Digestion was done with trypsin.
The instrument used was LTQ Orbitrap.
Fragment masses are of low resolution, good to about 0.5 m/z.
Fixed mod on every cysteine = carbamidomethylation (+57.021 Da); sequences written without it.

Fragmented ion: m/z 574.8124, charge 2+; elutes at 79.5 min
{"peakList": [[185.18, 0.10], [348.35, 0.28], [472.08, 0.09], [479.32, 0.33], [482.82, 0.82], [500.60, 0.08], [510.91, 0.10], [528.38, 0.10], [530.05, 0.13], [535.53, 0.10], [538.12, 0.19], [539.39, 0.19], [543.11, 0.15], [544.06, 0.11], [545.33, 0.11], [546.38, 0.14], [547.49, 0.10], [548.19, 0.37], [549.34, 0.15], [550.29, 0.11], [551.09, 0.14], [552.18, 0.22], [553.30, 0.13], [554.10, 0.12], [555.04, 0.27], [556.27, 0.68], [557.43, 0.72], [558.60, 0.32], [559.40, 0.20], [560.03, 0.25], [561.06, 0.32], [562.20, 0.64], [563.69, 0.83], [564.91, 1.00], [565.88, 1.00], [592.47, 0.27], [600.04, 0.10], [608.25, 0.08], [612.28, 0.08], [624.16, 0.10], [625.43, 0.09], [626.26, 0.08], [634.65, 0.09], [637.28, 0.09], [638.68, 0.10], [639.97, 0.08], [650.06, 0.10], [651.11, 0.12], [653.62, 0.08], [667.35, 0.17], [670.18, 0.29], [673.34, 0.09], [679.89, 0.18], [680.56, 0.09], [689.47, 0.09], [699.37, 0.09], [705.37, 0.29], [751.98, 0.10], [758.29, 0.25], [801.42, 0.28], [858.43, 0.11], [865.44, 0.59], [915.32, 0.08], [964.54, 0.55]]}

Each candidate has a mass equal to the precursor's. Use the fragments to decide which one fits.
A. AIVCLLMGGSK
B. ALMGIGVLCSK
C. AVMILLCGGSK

Pick A, AIVCLLMGGSK.

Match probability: 0.99
What each peak is: 185.18: b2 | 348.35: y4 | 479.32: y5 | 482.82: y9^2+ | 539.39: b5-H2O or y10^2+ | 557.43: b5 | 558.60: b5 isotope | 592.47: y6 | 705.37: y7 | 801.42: b7 | 858.43: b8 | 865.44: y8 | 915.32: b9 | 964.54: y9